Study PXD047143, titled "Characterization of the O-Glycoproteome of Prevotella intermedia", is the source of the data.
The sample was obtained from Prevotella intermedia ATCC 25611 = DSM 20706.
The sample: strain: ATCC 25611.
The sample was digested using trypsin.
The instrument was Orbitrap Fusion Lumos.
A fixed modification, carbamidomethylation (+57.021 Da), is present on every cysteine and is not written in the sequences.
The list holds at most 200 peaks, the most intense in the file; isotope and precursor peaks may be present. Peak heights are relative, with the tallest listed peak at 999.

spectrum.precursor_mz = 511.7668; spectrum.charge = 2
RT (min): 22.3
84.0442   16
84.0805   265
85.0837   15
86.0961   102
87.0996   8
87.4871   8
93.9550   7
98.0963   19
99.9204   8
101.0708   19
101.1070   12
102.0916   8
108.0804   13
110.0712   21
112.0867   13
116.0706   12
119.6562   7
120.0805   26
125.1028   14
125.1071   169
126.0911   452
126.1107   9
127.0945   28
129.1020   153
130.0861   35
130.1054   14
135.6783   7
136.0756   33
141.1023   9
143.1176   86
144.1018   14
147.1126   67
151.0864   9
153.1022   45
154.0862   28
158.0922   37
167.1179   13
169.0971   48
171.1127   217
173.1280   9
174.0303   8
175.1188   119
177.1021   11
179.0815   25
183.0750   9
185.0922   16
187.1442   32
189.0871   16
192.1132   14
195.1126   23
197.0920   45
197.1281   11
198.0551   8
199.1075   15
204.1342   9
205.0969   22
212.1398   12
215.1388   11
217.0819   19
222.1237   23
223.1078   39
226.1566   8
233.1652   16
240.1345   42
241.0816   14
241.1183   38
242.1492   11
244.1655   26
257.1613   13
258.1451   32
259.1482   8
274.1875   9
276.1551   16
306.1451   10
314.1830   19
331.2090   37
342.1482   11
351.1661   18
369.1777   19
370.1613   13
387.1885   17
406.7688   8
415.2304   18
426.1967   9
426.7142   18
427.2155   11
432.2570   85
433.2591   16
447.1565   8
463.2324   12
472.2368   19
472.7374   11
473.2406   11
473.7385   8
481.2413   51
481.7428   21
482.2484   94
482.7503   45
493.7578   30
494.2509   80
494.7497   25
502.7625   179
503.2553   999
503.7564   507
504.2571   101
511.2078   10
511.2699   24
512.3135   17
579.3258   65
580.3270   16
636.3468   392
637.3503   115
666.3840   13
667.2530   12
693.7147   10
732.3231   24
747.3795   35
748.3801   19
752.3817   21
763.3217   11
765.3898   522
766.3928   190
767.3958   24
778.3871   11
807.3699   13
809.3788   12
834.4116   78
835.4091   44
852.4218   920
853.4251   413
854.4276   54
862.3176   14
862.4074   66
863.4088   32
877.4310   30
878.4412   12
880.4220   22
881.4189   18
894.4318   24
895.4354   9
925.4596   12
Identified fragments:
175.1188  y1
274.1875  y2
331.2090  y3
432.2570  y4
579.3258  y5
636.3468  y6
765.3898  y7
852.4218  y8
426.7142  y8^2+
171.1127  b1
258.1451  b2
387.1885  b3
158.0922  y1-NH3
257.1613  y2-NH3
314.1830  y3-NH3
415.2304  y4-NH3
747.3795  y7-H2O
834.4116  y8-H2O
240.1345  b2-H2O
241.1183  b2-NH3
369.1777  b3-H2O
370.1613  b3-NH3
426.1967  b4-H2O
732.3231  b7-NH3
143.1176  a1
502.7625  parent-H2O^2+
503.2553  parent-NH3^2+
177.1021  int. GF-CO
189.0871  int. SE-CO
205.0969  int. GF
217.0819  int. SE
306.1451  int. GFT
84.0442  E-H2O immonium
84.0805  K-NH3 immonium
101.1070  K immonium
112.0867  R-NH3 immonium
120.0805  F immonium
85.0837  K-NH3 immonium isotope
259.1482  b2 isotope
427.2155  y8^2+ isotope
433.2591  y4 isotope
503.7564  parent-NH3^2+ isotope
504.2571  parent-NH3^2+ 2nd isotope
580.3270  y5 isotope
637.3503  y6 isotope
748.3801  y7-H2O isotope
766.3928  y7 isotope
767.3958  y7 2nd isotope
835.4091  y8-H2O isotope
853.4251  y8 isotope
854.4276  y8 2nd isotope
Call: (+42.01)-KSEGFTGVR [90%]
Chemical formula: C44H71N13O15
Monoisotopic mass: 1021.5193 Da
Precursor mass error: -0.2 ppm
Share of listed intensity explained: 70%
Measured neutral mass: 1021.519 Da